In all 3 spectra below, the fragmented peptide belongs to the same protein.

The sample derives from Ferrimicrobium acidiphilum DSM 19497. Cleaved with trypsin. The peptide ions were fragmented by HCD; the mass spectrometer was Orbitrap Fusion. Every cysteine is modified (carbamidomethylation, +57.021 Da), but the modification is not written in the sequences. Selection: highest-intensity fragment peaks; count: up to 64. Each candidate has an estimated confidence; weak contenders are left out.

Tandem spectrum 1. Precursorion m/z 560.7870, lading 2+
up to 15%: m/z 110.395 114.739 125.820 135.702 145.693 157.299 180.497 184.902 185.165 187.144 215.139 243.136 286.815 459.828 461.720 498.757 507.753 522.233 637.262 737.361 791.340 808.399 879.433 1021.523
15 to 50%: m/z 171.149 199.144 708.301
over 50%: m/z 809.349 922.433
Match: VVITADESMR, near certain
Annotation: a2 171.149 | int IT-CO 187.144 | b2 199.144 | int IT 215.139 | y8²⁺ 461.720 | y4 522.233 | y5 637.262 | y6 708.301 | y7-H2O 791.340 | y7 809.349 | y8 922.433

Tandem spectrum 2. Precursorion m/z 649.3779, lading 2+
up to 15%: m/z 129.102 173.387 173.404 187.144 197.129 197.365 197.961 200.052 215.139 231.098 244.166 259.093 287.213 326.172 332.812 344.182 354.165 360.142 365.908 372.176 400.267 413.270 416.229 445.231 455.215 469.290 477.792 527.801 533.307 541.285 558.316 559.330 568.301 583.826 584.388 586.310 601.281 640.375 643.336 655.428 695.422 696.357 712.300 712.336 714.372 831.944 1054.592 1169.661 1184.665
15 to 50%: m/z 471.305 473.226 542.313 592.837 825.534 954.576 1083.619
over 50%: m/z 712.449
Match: ITEEIGAIARPK, near certain
Annotation: y1-H2O 129.102 | a2 187.144 | b2-H2O 197.129 | b2 215.139 | int TE 231.098 | y2 244.166 | int EE 259.093 | b3-H2O 326.172 | b3 344.182 | int EEI-H2O 354.165 | int TEE 360.142 | int EEI 372.176 | y3 400.267 | y8²⁺ 413.270 | a4 445.231 | b4-H2O 455.215 | y4 471.305 | b4 473.226 | y9²⁺ 477.792 | b10²⁺ 527.801 | y10-H2O²⁺ 533.307 | y10²⁺ 542.313 | a5 558.316 | b5-H2O 568.301 | y5 584.388 | b5 586.310 | y11²⁺ 592.837 | prec-H2O²⁺ 640.375 | b6 643.336 | y6 655.428 | y7-NH3 695.422 | b7-H2O 696.357 | y7 712.449 | b7 714.372 | y8 825.534 | y9 954.576 | b10 1054.592 | y10 1083.619 | y11 1184.665

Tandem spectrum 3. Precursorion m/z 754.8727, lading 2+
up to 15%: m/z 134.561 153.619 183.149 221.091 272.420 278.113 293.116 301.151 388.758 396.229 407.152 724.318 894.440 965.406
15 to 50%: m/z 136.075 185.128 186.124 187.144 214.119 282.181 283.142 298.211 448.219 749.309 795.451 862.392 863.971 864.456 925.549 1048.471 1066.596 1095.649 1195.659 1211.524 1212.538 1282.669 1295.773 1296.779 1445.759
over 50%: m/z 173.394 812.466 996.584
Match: IALYWIGEDGSER, near certain
Annotation: immonium Y 136.075 | b2 185.128 | b3 298.211 | y4 448.219 | y7 749.309 | y8 862.392 | y9 1048.471 | y10 1211.524
Likely co-fragmented peptide: NVSLVALPAEAGIVR (2+), giving b2 214.119 | b3 301.151 | y8 812.466 | y9 925.549 | y10 996.584 | y11 1095.649 | y13 1295.773

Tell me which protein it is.
acetate--CoA ligase (acsA1, A0A0D8FU52).

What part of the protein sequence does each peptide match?
IALYWIGEDGSER (107-119), VVITADESMR (195-204), ITEEIGAIARPK (593-604).

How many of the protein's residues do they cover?
The peptides include 35 of the 655 residues of the protein (5%).